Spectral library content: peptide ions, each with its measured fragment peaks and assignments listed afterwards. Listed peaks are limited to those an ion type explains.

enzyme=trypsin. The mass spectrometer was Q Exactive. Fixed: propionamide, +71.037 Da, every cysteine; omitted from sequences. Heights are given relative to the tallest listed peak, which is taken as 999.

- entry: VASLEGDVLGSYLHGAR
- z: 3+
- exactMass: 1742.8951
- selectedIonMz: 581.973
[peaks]
102.0555 ... 74 E immonium | 110.0717 ... 339 H immonium |
136.0759 ... 160 Y immonium | 143.1180 ... 431 a2 |
159.0767 ... 48 int AS | 171.1130 ... 431 b2 |
173.1287 ... 519 int SL-CO | 175.1191 ... 115 y1 |
183.1133 ... 27 int SL-H2O | 201.1235 ... 287 int SL |
215.1398 ... 70 int LE-CO | 220.6224 ... 47 y4^2+ |
240.1346 ... 166 b3-H2O | 243.1344 ... 66 int LE |
258.1447 ... 170 b3 | 272.1247 ... 126 int GDV |
284.0879 ... 112 int EGD-H2O | 302.0977 ... 182 int EGD |
303.1776 ... 216 y3 | 330.1658 ... 47 int SLE |
401.1639 ... 36 int EGDV | 415.1834 ... 56 int LEGD |
430.7232 ... 119 y8^2+ | 440.2371 ... 265 y4 |
487.2632 ... 151 y9^2+ | 536.7997 ... 52 y10^2+ |
553.3239 ... 138 y5 | 622.8242 ... 99 y12^2+ |
678.3420 ... 69 y13-H2O^2+ | 716.3815 ... 133 y6 |
803.4167 ... 188 y7 | 860.4377 ... 999 y8 |
973.5212 ... 512 y9 | 1072.5918 ... 112 y10 |
1244.6390 ... 140 y12 | 1373.6799 ... 68 y13
Conf.: near certain, 99%

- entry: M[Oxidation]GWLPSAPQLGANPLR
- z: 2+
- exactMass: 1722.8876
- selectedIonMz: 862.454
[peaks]
101.0716 ... 25 Q immonium | 141.1024 ... 28 int AP-CO |
159.0919 ... 604 W immonium | 169.0974 ... 75 int AP |
175.1193 ... 93 y1 | 183.1490 ... 26 int LP-CO |
185.0922 ... 18 int PS | 205.0644 ... 125 b2 |
211.1444 ... 28 int LP | 226.1192 ... 30 int PQ |
238.1186 ... 37 int PSA-H2O | 256.1299 ... 26 int PSA |
327.1451 ... 123 b3-CH4SO | 363.1487 ... 123 a3 |
373.1323 ... 28 b3-H2O | 385.2567 ... 48 y3 |
391.1439 ... 935 b3 | 440.2292 ... 70 b4-CH4SO |
476.2325 ... 27 a4 | 483.2822 ... 46 y9^2+ |
504.2278 ... 93 b4 | 610.8422 ... 47 y12^2+ |
627.3602 ... 66 y6 | 740.4502 ... 31 y7 |
965.5560 ... 300 y9 | 1036.5924 ... 57 y10 |
1123.6232 ... 60 y11 | 1202.6688 ... 27 y12-H2O |
1203.6588 ... 41 y12-NH3 | 1220.6769 ... 999 y12 |
1333.7625 ... 142 y13
Conf.: near certain, 99%